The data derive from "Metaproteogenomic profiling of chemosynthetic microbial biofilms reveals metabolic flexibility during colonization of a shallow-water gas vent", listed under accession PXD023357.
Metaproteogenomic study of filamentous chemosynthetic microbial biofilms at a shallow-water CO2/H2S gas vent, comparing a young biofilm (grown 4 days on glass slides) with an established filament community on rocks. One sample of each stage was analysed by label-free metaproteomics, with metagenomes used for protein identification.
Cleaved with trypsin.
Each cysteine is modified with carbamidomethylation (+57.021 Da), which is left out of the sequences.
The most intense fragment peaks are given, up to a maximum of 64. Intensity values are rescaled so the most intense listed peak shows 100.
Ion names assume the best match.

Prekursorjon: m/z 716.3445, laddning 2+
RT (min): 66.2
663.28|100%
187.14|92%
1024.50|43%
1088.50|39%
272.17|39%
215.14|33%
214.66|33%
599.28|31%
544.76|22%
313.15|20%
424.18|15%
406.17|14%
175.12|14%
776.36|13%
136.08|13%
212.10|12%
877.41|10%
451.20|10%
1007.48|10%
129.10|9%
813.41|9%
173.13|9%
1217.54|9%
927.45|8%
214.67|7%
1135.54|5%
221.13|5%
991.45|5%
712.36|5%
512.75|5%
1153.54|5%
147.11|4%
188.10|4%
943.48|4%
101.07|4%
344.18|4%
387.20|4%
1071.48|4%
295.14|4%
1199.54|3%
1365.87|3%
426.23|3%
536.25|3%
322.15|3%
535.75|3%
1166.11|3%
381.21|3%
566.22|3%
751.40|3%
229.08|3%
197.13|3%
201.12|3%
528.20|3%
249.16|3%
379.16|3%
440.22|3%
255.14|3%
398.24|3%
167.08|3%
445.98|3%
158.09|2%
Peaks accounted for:
158.09  y1-NH3
175.12  y1
187.14  a2
197.13  b2-H2O
212.10  int. PN
215.14  b2
295.14  int. PNT-H2O
313.15  int. PNT
322.15  y2
344.18  b3
387.20  y3-CH4SO
426.23  int. PNTL
451.20  y3
512.75  y9-CH4SO^2
535.75  y9-H2O^2
536.25  y9-NH3^2
544.76  y9^2
566.22  y4
599.28  y5-CH4SO
663.28  y5
712.36  y6-CH4SO
751.40  b7-H2O
776.36  y6
813.41  y7-CH4SO
877.41  y7
927.45  y8-CH4SO
991.45  y8
1024.50  y9-CH4SO
1071.48  y9-NH3
1088.50  y9
1153.54  y10-CH4SO
1199.54  y10-H2O
1217.54  y10
Best match: TIEPNTLPDEM(+15.99)R
Confidence: near certain, 99%
PTMs: oxidation on M11; Precursor mass error: +2.3 ppm; Intensity explained: 71%; Backbone bonds with an ion: 10 of 11; Observed mass: 1430.674 Da; Peptide ends: one end was not made by the enzyme; Stretches of unproven order: T1-I2